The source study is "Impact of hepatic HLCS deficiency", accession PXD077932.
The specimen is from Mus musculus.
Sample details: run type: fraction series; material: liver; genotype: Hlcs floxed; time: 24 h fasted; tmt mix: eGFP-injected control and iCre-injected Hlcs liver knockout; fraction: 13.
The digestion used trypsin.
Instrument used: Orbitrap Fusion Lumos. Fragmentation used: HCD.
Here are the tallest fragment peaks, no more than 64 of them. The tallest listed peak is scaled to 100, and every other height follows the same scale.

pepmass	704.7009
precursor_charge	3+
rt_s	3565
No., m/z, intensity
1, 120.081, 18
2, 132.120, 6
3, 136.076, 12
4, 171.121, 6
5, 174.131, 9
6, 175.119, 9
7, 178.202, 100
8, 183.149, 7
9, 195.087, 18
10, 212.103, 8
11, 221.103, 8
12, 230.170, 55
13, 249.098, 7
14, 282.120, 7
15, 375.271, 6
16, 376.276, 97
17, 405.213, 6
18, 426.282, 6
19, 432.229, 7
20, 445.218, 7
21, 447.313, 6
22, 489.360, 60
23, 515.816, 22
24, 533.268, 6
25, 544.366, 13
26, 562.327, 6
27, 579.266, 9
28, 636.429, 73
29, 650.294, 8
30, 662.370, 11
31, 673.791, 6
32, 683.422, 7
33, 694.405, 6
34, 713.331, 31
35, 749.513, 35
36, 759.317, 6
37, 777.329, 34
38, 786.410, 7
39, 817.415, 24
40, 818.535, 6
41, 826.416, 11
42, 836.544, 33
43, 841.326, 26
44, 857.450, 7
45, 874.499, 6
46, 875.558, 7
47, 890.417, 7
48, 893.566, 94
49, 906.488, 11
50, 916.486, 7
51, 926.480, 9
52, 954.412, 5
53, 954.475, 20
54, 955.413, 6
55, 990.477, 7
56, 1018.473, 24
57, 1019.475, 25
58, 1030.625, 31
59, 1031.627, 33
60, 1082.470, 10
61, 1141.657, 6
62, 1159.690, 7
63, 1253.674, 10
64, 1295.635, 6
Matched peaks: 376.276 = y1 +K(tmt) | 489.360 = y2 +L | 636.429 = y3 +F | 749.513 = y4 +L | 836.544 = y5 +S | 893.566 = y6 +G | 1030.625 = y7 +H | 515.816 = y7^2+ | 579.266 = b3 +(tmt)-GEM(diox) | 841.326 = b5 +M(ox)D | 954.412 = b6 +L | 1082.470 = b7 +Q | 818.535 = y5-18 | 875.558 = y6-18 | 1141.657 = y8-17 | 777.329 = b5-64 | 890.417 = b6-64 | 1018.473 = b7-64 | 195.087 = internal-HG | 282.120 = internal-HGS | 405.213 = internal-GSLF | 120.081 = Imm-F | 230.170 = cleaved tag | 955.413 = b6 isotope | 1019.475 = b7-64 isotope | 1031.627 = y7 isotope
Top candidate: (tmt)-GEM(diox)M(ox)DLQHGSLFLK(tmt) [very likely, 90%]
Bond coverage: 10 of 13; Protein match: L-lactate dehydrogenase A chain (Ldha, P06151); Residues the ladder does not order: G1-M3, M4-D5